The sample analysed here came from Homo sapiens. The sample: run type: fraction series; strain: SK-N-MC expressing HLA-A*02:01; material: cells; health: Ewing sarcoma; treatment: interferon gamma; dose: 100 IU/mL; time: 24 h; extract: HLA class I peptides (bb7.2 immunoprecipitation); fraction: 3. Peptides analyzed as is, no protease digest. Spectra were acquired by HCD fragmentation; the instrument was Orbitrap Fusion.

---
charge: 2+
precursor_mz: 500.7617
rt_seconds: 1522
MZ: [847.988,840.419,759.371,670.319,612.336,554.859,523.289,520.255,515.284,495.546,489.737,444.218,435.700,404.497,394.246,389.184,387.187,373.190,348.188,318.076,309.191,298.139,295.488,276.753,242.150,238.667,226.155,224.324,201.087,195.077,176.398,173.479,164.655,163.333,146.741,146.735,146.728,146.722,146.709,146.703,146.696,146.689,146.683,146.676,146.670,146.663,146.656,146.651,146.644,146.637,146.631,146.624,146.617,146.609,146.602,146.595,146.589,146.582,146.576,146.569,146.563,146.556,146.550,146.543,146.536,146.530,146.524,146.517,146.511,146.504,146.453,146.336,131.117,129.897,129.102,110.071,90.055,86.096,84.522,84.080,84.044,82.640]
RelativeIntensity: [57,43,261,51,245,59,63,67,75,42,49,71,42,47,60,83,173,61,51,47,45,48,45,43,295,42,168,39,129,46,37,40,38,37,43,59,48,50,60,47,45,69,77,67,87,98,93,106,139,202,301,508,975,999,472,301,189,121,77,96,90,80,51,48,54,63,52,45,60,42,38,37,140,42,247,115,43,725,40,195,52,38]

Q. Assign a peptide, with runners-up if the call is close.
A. IQM(ox)PKPAEA
Estimated probability: 0.99

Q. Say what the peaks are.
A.
y1	90.055
y4	387.187
y5	515.284
y6	612.336
y7	759.371
y8++	444.218
b2	242.150
b3	389.184
y2-H2O	201.087
PAE internal	298.139
M(ox)PK internal	373.190
PKPA internal	394.246
PKPAE internal	523.289
imm. E-H2O	84.044
imm. K-NH3	84.080
imm. L/I	86.096

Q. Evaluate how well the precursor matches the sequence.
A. The deviation from the calculated m/z of 500.7602 is +2.9 ppm.